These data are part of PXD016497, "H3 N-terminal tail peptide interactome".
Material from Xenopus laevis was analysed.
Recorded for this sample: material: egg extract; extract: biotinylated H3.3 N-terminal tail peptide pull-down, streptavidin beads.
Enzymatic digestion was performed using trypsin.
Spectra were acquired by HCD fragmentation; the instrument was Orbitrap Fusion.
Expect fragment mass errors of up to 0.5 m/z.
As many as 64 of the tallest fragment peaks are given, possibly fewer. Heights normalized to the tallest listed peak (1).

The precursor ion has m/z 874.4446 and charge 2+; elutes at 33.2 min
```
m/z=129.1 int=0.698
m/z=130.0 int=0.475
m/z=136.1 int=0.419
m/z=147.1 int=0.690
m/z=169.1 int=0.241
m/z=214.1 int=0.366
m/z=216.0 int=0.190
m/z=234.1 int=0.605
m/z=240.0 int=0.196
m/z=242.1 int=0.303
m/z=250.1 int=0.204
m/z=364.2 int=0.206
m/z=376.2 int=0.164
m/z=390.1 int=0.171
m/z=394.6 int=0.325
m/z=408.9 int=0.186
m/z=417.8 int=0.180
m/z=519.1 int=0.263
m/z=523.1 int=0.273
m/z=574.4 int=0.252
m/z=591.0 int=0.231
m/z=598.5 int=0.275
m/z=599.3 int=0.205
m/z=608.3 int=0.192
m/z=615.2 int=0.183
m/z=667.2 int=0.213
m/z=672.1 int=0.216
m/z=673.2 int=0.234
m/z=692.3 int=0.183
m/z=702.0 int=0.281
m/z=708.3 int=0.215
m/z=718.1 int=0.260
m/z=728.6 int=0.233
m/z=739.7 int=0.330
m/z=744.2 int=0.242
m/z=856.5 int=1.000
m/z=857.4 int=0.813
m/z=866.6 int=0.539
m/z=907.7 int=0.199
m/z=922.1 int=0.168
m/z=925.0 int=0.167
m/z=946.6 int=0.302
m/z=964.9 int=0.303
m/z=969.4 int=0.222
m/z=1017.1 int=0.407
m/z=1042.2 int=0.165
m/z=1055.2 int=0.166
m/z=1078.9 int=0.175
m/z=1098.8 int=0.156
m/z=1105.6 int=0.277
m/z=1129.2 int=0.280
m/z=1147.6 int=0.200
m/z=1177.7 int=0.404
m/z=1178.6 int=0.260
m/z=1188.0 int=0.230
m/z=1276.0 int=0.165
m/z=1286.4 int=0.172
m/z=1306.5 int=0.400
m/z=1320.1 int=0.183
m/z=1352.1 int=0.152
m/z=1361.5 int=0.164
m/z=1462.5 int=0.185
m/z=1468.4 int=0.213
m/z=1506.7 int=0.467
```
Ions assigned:
- 129.1: y1-H2O+
- 147.1: y1+
- 214.1: a2+
- 216.0: y2-H2O+
- 234.1: y2+
- 242.1: b2+
- 390.1: y4+
- 667.2: b6-H2O+
- 708.3: b13++
- 1306.5: y12+
- 1506.7: y14+
Leading candidate: QLSLQDDSSRLDGVSK, probable, 90%
Mods: none; Mass error: -0.1 ppm; Matched intensity: 23%; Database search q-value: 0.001